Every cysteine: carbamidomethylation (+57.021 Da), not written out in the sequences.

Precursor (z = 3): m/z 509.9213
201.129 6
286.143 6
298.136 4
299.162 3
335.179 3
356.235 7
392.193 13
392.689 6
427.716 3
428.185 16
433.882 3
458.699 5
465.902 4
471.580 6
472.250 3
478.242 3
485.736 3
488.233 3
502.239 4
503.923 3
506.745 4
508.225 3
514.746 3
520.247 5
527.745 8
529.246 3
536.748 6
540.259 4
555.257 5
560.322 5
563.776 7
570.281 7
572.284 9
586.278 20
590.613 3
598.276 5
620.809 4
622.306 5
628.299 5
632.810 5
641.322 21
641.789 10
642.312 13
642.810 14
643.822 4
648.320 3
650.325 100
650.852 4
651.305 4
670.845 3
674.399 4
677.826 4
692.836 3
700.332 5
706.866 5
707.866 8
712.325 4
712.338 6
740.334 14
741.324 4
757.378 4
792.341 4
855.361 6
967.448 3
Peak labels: [(560.322, "y4"), (572.284, "y9^2+"), (650.325, "y11^2+"), (706.866, "y12^2+"), (471.580, "y12^3+"), (286.143, "b3"), (855.361, "b8"), (563.776, "y9-NH3^2+"), (641.322, "y11-H2O^2+"), (503.923, "parent-H2O^3+")]
Call: DLGVIGFDLWQVK, carrying a calcium ion in place of two protons (+37.947 Da) at an undetermined site (probable)
Neutral mass: 1526.742 Da

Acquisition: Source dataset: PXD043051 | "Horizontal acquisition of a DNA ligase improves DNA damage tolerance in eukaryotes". The sample was obtained from Adineta vaga. Sample conditions: material: whole animal soluble protein extract. The peptides come from proteins digested with trypsin. These spectra were measured on timsTOF Pro.